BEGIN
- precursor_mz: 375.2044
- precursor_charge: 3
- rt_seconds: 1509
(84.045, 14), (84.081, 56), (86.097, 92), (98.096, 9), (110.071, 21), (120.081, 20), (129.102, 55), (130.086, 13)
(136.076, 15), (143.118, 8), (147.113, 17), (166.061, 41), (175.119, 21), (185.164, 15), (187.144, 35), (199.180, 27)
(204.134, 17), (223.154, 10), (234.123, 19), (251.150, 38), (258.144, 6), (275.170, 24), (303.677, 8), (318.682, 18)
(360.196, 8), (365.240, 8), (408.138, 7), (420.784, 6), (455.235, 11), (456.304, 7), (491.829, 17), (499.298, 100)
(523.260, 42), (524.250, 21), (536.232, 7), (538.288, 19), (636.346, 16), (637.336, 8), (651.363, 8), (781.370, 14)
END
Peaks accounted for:
- 147.11: y1
- 204.13: y2
- 275.17: y3
- 781.37: y7
- 455.24: y8++
- 129.10: y1-H2O
- 130.09: y1-NH3
- 258.14: y3-NH3
- 187.14: a2
- 408.14: int YED
- 536.23: int KYED
- 84.05: E-H2O immonium
- 84.08: K-NH3 immonium
- 86.10: L/I immonium
- 136.08: Y immonium
Proposed sequence: TIKYEDVAGK (prob. 0.99)
PTMs: none; Monoisotopic mass: 1122.5921 Da; Error: -0.6 ppm; Precursor neutral mass: 1122.591 Da; Residues whose order the peaks leave open: T1-I2, Y4-V7

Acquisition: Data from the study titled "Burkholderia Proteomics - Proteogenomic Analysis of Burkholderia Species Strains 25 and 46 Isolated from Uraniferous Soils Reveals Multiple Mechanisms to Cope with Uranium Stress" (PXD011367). The sample was prepared from Burkholderia sp. H5.7(2011). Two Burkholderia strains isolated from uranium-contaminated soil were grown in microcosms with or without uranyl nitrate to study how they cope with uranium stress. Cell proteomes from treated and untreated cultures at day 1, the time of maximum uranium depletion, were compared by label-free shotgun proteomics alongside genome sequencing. Recorded for this sample: strain: SRS-46; genome: SAMN08567954; material: cells; treatment: untreated (no uranium); dose: 0 µM uranium; time: 1 day; medium: 4 M medium with 0.04% yeast extract. Protease for the digest: trypsin. Instrument = Q Exactive.